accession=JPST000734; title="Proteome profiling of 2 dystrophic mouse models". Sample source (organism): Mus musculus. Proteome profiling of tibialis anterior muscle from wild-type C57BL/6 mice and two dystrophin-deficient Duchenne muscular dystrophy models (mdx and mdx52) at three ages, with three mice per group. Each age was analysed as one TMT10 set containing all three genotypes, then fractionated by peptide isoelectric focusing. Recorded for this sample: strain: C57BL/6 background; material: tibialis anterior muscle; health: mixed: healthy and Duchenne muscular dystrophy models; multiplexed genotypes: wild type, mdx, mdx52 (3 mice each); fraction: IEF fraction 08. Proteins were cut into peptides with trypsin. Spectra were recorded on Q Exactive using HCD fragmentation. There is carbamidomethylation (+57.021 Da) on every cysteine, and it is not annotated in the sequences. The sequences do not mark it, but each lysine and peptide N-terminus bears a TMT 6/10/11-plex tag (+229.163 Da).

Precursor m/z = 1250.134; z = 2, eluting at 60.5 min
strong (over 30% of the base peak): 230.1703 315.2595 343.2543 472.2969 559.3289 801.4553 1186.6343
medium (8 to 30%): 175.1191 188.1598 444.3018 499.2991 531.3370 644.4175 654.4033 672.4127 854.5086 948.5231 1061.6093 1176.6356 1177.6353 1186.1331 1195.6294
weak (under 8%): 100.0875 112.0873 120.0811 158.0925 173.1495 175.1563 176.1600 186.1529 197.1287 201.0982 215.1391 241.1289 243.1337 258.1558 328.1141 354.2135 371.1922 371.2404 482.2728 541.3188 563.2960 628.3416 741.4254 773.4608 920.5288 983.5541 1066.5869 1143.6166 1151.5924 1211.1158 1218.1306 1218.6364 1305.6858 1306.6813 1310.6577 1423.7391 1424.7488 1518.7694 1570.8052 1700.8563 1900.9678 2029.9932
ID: IESLEFLDEM(+15.99)ELLEQLM(+15.99)R
ID confidence: 0.99
Calculated monoisotopic mass: 2498.2487 Da
Explained intensity: 78%
Bonds covered: 11 of 17
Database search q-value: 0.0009
Protein's organism: Mus musculus
Neutral mass: 2498.253 Da
Residues whose order the peaks leave open: M10-E14, Q15-M17
Ions assigned:
- 175.1191: y1
- 563.2960: y4
- 343.2543: b1
- 472.2969: b2
- 559.3289: b3
- 672.4127: b4
- 801.4553: b5
- 948.5231: b6
- 1061.6093: b7
- 1176.6356: b8
- 1305.6858: b9
- 158.0925: y1-NH3
- 258.1558: y2-CH4SO
- 371.2404: y3-CH4SO
- 499.2991: y4-CH4SO
- 628.3416: y5-CH4SO
- 741.4254: y6-CH4SO
- 854.5086: y7-CH4SO
- 983.5541: y8-CH4SO
- 541.3188: b3-H2O
- 654.4033: b4-H2O
- 315.2595: a1
- 444.3018: a2
- 531.3370: a3
- 644.4175: a4
- 773.4608: a5
- 920.5288: a6
- 1218.1306: precursor-CH4SO^2
- 215.1391: internal-LE-CO
- 243.1337: internal-LE
- 371.1922: internal-LEQ
- 112.0873: Imm-R-NH3
- 120.0811: Imm-F
- 230.1703: intact tag
- 1177.6353: b8 iso1
- 1218.6364: precursor-CH4SO^2 iso1
- 1306.6813: b9 iso1